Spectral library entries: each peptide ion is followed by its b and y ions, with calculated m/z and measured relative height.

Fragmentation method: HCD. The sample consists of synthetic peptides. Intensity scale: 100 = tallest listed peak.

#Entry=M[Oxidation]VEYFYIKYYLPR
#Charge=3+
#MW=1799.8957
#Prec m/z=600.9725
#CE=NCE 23
m/e,abundance,annotation
175.119,3,y1+
247.111,18,b2+
272.172,3,y2+
356.195,3,y5++
376.154,11,b3+
385.256,4,y3+
420.242,9,y6++
476.784,4,y7++
539.217,1,b4+
548.319,10,y4+
558.316,13,y8++
631.850,13,y9++
686.285,2,b5+
711.382,15,y5+
713.382,30,y10++
777.903,100,y11++
827.437,16,y12++
839.477,4,y6+
849.349,3,b6+
962.433,3,b7+

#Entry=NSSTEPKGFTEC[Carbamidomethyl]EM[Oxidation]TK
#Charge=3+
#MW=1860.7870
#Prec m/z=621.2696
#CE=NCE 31
m/e,abundance,annotation
147.113,8,y1+
202.082,32,b2+
248.160,8,y2+
342.638,2,y5++
395.196,6,y3+
524.238,5,y4+
525.249,2,b10++
623.776,7,y10++
672.302,100,y11++
684.269,21,y5+
736.823,9,y12++
787.347,21,y13++
813.312,14,y6+
830.863,46,y14++
874.379,16,y15++
914.359,13,y7+
1061.428,7,y8+
1118.449,26,y9+
1343.597,5,y11+

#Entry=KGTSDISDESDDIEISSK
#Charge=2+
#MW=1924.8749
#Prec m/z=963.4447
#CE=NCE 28
m/e,abundance,annotation
147.113,16,y1+
186.124,3,b2+
234.145,33,y2+
287.171,4,b3+
321.177,100,y3+
434.261,60,y4+
489.230,47,b5+
563.304,41,y5+
602.314,37,b6+
625.755,19,b12++
676.388,37,y6+
689.346,7,b7+
746.818,29,b14++
791.415,23,y7+
804.373,38,b8+
899.397,16,y17++
906.441,11,y8+
933.416,21,b9+
993.474,25,y9+
1122.516,28,y10+
1135.475,16,b11+
1237.543,18,y11+
1250.502,44,b12+
1324.575,63,y12+
1363.586,20,b13+
1437.659,24,y13+
1492.629,34,b14+
1552.686,4,y14+
1605.713,21,b15+

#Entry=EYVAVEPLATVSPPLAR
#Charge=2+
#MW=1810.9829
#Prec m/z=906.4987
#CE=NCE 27
m/e,abundance,annotation
175.119,2,y1+
246.156,2,y2+
293.113,21,b2+
392.182,21,b3+
456.293,1,y4+
463.219,31,b4+
553.346,28,y5+
561.338,10,y11++
562.287,16,b5+
625.859,2,y12++
640.378,24,y6+
691.330,12,b6+
739.446,8,y7+
760.446,1,y15++
788.383,1,b7+
840.494,19,y8+
901.467,1,b8+
911.531,11,y9+
972.504,3,b9+
1073.551,1,b10+
1121.668,100,y11+
1172.620,1,b11+
1250.710,41,y12+
1349.779,13,y13+
1420.816,9,y14+
1519.884,2,y15+

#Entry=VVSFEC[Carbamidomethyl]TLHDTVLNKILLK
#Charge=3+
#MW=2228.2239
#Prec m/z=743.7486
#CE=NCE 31
m/e,abundance,annotation
147.113,11,y1+
199.144,40,b2+
260.197,8,y2+
286.176,7,b3+
373.281,8,y3+
486.365,3,y4+
647.398,3,y11++
834.479,16,y14++
899.001,18,y15++
972.535,8,y16++
1016.051,100,y17++
1041.703,3,y9+
1065.585,3,y18++
1156.730,3,y10+
1293.789,8,y11+

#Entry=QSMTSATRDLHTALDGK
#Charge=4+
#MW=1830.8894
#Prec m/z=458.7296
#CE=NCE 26
m/e,abundance,annotation
147.113,31,y1+
204.134,100,y2+
216.098,2,b2+
302.669,4,y6++
319.161,9,y3+
371.198,8,y7++
427.740,50,y8++
433.233,11,y12+++
462.244,47,y13+++
495.927,80,y14+++
503.282,24,y5+
539.607,23,y15+++
562.602,9,b16+++
568.618,11,y16+++
604.330,36,y6+
649.347,15,y12++
692.863,18,y13++
743.386,22,y14++

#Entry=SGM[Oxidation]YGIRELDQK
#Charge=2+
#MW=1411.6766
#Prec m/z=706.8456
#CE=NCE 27
m/e,abundance,annotation
145.061,1,b2+
147.113,17,y1+
275.171,79,y2+
292.096,11,b3+
390.198,8,y3+
455.159,3,b4+
503.282,5,y4+
512.181,2,b5+
561.301,5,y9++
569.763,2,b10++
625.265,3,b6+
632.325,4,y5+
633.793,3,b11++
634.819,7,y10++
663.330,5,y11++
781.366,3,b7+
788.426,9,y6+
901.510,2,y7+
910.409,6,b8+
958.532,12,y8+
1023.493,11,b9+
1121.595,9,y9+
1138.520,100,b10+
1266.578,16,b11+

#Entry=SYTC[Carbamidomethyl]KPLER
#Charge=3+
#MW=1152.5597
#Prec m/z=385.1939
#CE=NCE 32
m/e,abundance,annotation
175.119,17,y1+
251.103,4,b2+
257.653,5,y4++
304.162,5,y2+
321.700,5,y5++
352.150,1,b3+
401.716,8,y6++
417.246,8,y3+
452.239,9,y7++
514.298,100,y4+
533.771,1,y8++
642.393,27,y5+
802.424,5,y6+
903.472,1,y7+

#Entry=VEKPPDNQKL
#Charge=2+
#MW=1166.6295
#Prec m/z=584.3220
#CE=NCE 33
m/e,abundance,annotation
132.102,1,y1+
229.118,9,b2+
260.197,5,y2+
357.213,1,b3+
406.219,11,y7++
454.266,2,b4+
470.267,12,y8++
502.298,3,y4+
534.788,2,y9++
617.325,2,y5+
666.346,1,b6+
714.378,14,y6+
780.389,1,b7+
811.431,100,y7+
908.447,2,b8+
939.526,11,y8+
1068.568,2,y9+

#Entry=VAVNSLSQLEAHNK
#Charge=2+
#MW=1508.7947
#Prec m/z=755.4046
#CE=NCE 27
m/e,abundance,annotation
147.113,8,y1+
171.113,45,b2+
261.156,26,y2+
270.181,18,b3+
384.224,14,b4+
398.215,24,y3+
469.252,32,y4+
471.256,9,b5+
563.796,8,y10++
584.340,11,b6+
598.294,30,y5+
620.818,43,y11++
670.352,70,y12++
705.870,29,y13++
711.378,33,y6+
799.431,4,b8+
839.437,21,y7+
912.515,6,b9+
926.469,100,y8+
1039.553,35,y9+
1041.557,7,b10+
1112.595,4,b11+
1126.585,47,y10+
1240.628,54,y11+
1249.654,6,b12+
1339.696,13,y12+